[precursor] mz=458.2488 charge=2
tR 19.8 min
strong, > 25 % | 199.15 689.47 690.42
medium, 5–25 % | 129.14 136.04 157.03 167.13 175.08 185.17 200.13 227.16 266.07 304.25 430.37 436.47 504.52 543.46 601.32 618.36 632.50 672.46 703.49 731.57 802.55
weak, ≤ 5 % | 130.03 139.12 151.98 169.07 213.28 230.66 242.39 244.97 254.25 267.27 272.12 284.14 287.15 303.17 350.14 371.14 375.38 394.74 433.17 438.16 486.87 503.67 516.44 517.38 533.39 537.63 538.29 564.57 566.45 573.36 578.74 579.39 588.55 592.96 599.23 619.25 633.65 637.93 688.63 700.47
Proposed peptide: LIANAEER (prob. 99%)
Formula: C38H66N12O14 | Error: +1.0 ppm | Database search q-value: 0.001 | Order not fixed by the main ion series: none
Marked peaks: 175.08 [y1]; 199.15 [a2]; 227.16 [b2]; 304.25 [y2]; 433.17 [y3]; 504.52 [y4]; 601.32 [y5-NH3]; 618.36 [y5]; 619.25 [y5 iso1]; 689.47 [y6]; 690.42 [y6 iso1]; 802.55 [y7]

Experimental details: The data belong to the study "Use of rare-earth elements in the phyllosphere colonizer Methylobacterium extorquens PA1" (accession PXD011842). Species: Methylorubrum extorquens PA1. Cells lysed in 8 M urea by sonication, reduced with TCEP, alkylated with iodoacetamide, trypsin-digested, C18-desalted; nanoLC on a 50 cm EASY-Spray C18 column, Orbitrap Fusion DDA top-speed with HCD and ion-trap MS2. Sample conditions: strain: PA1; material: bacterial cells. Digestion protease: trypsin. Fragmentation was carried out by HCD, with Orbitrap Fusion as the instrument. Fragment tolerance: 0.5 m/z.